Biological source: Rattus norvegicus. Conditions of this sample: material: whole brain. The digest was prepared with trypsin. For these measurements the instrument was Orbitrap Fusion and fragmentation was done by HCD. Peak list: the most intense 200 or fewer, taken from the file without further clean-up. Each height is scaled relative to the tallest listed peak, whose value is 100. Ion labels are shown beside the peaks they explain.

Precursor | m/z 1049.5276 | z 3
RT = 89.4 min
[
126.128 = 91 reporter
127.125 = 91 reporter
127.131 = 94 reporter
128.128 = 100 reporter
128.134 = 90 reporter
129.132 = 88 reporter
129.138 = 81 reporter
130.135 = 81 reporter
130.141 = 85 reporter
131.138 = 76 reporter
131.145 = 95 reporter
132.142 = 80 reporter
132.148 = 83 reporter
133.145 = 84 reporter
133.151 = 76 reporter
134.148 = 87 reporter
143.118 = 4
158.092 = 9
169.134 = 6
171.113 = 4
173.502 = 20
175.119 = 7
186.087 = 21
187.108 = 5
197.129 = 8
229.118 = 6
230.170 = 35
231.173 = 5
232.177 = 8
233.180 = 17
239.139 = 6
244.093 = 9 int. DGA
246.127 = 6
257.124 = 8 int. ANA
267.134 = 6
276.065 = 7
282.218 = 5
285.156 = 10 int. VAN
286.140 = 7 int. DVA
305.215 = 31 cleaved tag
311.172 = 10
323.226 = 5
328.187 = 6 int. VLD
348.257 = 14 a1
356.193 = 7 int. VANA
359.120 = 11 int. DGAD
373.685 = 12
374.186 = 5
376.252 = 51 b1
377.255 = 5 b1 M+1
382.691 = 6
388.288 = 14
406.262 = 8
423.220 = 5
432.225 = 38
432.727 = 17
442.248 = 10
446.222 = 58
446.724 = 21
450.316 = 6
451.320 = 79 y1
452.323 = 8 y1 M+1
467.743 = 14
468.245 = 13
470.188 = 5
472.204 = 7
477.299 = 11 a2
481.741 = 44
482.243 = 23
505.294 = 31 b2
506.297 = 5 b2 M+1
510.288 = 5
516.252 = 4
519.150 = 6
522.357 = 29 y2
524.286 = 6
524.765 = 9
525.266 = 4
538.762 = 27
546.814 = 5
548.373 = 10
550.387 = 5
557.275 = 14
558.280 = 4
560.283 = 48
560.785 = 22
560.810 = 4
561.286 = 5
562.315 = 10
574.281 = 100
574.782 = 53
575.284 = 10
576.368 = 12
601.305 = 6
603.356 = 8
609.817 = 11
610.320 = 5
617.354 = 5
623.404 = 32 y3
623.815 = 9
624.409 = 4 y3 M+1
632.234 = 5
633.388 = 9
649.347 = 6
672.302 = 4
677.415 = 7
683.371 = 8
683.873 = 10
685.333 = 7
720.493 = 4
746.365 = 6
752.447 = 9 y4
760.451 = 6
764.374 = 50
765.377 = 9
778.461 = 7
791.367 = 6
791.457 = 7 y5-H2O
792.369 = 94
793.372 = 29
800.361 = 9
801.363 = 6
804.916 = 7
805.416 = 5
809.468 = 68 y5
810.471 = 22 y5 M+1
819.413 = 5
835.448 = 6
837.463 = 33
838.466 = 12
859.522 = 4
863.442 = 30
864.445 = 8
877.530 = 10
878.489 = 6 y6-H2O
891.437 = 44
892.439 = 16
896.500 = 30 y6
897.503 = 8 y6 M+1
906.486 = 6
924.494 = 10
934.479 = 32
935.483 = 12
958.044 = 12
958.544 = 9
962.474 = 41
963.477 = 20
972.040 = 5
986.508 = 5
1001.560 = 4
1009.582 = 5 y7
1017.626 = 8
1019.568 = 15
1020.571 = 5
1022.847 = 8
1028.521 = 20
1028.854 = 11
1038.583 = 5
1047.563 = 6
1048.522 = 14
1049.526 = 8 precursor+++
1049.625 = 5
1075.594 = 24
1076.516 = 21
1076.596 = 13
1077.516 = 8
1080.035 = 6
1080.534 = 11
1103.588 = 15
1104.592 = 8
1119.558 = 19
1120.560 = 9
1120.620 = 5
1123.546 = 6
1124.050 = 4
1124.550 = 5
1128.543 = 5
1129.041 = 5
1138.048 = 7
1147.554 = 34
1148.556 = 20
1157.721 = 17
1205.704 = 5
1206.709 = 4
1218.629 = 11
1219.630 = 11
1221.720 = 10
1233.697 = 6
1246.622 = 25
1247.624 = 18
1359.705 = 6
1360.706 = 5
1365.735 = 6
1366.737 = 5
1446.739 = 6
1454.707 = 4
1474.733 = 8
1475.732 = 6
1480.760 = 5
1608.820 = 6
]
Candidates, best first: {"(tmtpro)-AETSDVANAVLDGADC(cam)IMLSGETAK(tmtpro)": "90%"}
Elemental formula: C119[13C]14H222N30[15N]4O48S2
Monoisotopic mass: 3145.5768 Da
Mass error: -5.0 ppm
Matched intensity: 49%
Bond coverage: 9 of 24
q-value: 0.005
Species: Rattus norvegicus
Observed mass: 3145.561 Da
Order not fixed by the main ion series: T3-M18